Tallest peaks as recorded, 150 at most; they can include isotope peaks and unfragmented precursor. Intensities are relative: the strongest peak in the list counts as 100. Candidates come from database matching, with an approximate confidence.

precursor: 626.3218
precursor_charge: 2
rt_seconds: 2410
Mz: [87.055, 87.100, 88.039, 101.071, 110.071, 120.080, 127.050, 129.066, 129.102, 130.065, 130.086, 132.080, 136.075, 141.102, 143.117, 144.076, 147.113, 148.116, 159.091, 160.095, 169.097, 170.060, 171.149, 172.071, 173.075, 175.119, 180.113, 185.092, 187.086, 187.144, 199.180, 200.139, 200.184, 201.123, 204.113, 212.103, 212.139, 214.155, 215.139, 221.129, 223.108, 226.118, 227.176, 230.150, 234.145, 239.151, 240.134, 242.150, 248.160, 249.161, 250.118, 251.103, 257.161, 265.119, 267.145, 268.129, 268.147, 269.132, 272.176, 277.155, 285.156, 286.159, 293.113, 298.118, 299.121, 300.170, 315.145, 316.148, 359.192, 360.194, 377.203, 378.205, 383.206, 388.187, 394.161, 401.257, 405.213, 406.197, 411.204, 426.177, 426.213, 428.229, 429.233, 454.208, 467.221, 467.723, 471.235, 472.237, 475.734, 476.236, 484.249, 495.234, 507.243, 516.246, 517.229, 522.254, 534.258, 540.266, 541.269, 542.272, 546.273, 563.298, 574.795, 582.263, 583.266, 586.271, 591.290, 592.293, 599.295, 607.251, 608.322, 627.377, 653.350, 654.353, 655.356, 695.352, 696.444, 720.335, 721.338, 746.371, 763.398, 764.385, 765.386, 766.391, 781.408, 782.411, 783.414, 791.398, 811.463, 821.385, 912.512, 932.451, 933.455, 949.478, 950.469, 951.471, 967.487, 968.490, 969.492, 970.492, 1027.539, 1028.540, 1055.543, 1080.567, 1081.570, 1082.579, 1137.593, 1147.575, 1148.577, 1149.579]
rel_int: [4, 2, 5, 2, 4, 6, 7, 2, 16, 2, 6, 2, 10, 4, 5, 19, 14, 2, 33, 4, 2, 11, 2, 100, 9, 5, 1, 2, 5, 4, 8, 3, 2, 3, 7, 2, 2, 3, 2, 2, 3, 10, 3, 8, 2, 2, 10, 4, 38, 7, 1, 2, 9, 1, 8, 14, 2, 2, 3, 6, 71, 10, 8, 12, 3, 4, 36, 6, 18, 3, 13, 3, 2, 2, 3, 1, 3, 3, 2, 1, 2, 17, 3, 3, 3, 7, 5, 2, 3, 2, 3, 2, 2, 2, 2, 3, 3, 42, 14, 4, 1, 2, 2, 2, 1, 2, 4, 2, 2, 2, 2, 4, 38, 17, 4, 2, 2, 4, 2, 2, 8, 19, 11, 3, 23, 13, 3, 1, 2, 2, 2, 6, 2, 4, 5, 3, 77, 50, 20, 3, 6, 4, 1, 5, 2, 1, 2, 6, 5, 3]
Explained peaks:
147.11,y1 +K
248.16,y2 +T
377.20,y3 +E
540.27,y4 +Y
653.35,y5 +I
781.41,y6 +Q
967.49,y7 +W
484.25,y7++
1080.57,y8 +I
1137.59,y9 +G
172.07,b2 +NG
285.16,b3 +I
471.24,b4 +W
599.30,b5 +Q
129.10,y1-H2O
130.09,y1-NH3
230.15,y2-H2O
359.19,y3-H2O
522.25,y4-H2O
763.40,y6-H2O
764.39,y6-NH3
949.48,y7-H2O
950.47,y7-NH3
475.73,y7-NH3++
267.15,b3-H2O
268.13,b3-NH3
454.21,b4-NH3
582.26,b5-NH3
695.35,b6-NH3
87.06,a1
144.08,a2
257.16,a3
214.16,int QI-CO
242.15,int QI
249.16,int IY-CO
265.12,int YE-CO
272.18,int IW-CO
277.16,int IY
293.11,int YE
300.17,int IW
315.15,int WQ
388.19,int IYE-H2O
394.16,int YET
405.21,int QIY
406.20,int IYE
428.23,int IWQ
507.24,int IYET
534.26,int QIYE
591.29,int WQIY
101.07,imm(Q)
136.08,imm(Y)
159.09,imm(W)
148.12,y1 M+1
160.10,imm(W) M+1
173.08,b2 M+1
268.15,b3-H2O M+1
269.13,b3-NH3 M+1
286.16,b3 M+1
316.15,int WQ M+1
360.19,y3-H2O M+1
378.21,y3 M+1
429.23,int IWQ M+1
472.24,b4 M+1
476.24,y7-NH3++ M+1
541.27,y4 M+1
542.27,y4 M+2
583.27,b5-NH3 M+1
592.29,int WQIY M+1
654.35,y5 M+1
655.36,y5 M+2
765.39,y6-NH3 M+1
766.39,y6-NH3 M+2
782.41,y6 M+1
783.41,y6 M+2
951.47,y7-NH3 M+1
968.49,y7 M+1
969.49,y7 M+2
970.49,y7 M+3
1081.57,y8 M+1
1082.58,y8 M+2
Sequences that fit:
- NGIWQIYETK (confidence 0.99)
PTMs: none | Formula: C58H86N14O17 | Theoretical neutral mass: 1250.6295 Da | Explained intensity: 80% | Backbone bonds with an ion: 9 of 9 | Precursor neutral mass: 1250.629 Da

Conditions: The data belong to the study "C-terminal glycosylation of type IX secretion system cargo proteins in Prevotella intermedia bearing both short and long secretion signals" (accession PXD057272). Sampled organism(s): Prevotella intermedia ATCC 25611 = DSM 20706. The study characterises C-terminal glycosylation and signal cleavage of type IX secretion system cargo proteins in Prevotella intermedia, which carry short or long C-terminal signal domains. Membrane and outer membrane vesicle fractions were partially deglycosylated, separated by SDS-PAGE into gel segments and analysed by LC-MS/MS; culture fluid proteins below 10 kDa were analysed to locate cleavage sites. Sample conditions: strain: ATCC 25611; medium: brain-heart infusion and tryptic soy broth with hemin, vitamin K and cysteine; time: 24 h growth. Protease: trypsin. Instrument used: Orbitrap Fusion Lumos.